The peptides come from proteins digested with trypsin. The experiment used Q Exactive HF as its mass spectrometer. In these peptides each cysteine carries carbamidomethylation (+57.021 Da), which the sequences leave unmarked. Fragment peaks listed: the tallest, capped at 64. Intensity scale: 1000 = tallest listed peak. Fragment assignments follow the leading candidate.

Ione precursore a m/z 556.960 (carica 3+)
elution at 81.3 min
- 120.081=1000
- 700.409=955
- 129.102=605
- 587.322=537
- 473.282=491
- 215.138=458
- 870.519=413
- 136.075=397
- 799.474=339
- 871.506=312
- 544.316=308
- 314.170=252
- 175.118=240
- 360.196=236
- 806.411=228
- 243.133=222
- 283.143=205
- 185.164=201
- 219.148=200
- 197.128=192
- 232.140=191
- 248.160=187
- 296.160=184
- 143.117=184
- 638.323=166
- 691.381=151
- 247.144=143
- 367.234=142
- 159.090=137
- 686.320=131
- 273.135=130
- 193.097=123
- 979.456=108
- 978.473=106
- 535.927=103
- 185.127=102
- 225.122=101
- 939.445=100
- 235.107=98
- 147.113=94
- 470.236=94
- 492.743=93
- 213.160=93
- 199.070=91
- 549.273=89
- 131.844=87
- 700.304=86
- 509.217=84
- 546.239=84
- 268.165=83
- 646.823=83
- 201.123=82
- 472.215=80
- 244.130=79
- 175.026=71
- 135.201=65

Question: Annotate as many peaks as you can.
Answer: 120.081 [imm(F)], 136.075 [imm(Y)], 175.118 [y1], 232.140 [y2], 360.196 [y3], 473.282 [y4], 544.316 [y5], 646.823 [b11-17^2+], 691.381 [y6], 806.411 [y7], 978.473 [b8]

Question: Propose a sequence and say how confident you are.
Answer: LYKEDTIDFALQGR, 99%